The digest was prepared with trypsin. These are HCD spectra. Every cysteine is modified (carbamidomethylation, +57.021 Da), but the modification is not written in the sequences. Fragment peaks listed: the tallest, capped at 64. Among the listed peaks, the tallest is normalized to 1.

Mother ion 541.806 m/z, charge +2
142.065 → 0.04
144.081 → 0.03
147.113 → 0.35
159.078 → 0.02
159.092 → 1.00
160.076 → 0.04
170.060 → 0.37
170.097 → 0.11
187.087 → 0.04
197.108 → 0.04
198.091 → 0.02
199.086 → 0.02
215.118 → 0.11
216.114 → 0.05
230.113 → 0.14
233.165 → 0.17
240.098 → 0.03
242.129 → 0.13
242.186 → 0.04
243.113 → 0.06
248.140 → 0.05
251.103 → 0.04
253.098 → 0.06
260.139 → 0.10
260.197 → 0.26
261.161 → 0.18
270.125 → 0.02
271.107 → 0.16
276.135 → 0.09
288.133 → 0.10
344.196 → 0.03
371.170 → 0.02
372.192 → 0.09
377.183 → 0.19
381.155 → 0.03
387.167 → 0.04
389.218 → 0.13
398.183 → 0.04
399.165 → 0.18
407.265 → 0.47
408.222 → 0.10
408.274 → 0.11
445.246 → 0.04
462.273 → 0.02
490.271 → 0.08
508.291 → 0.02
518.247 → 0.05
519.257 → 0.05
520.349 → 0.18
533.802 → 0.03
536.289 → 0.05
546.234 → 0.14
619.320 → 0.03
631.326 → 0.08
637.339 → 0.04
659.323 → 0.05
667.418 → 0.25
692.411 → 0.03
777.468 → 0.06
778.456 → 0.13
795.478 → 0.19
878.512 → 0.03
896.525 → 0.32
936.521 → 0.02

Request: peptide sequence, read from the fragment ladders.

Neutral mass 1081.597 Da (precursor m/z 541.806, 2+).

In the y series, reading runs from the C-terminus and begins at water plus a proton (19.018):
y1 147.113: +128.095 = K
y2 260.197: +113.084 = L/I
y3 407.265: +147.068 = F
y4 520.349: +113.084 = L/I
y5 667.418: +147.069 = F
y6 795.478: +128.060 = Q
y7 896.525: +101.047 = T
What is left from the last y ion to MH+: 186.08 = W

matched_peptide = WTQFIFLK; calculated_mass = 1081.596 Da. Telling L from I takes more than these masses.

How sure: very strong, 99%
Ions assigned: {"y(1)": 147.11, "y(2)": 260.20, "y(3)": 407.27, "y(4)": 520.35, "y(5)": 667.42, "y(6)": 795.48, "y(7)": 896.53, "b(2)": 288.13, "y(2)-18": 242.19, "y(6)-17": 778.46, "y(7)-18": 878.51, "b(2)-18": 270.13, "b(3)-18": 398.18, "b(3)-17": 399.17, "b(4)-17": 546.23, "b(5)-17": 659.32, "a(2)": 260.14, "internal-TQ": 230.11, "internal-FI-28": 233.17, "internal-QF-28": 248.14, "internal-FI": 261.16, "internal-QF": 276.14, "internal-TQF": 377.18, "internal-QFI": 389.22, "internal-QFIF": 536.29, "imm W": 159.09}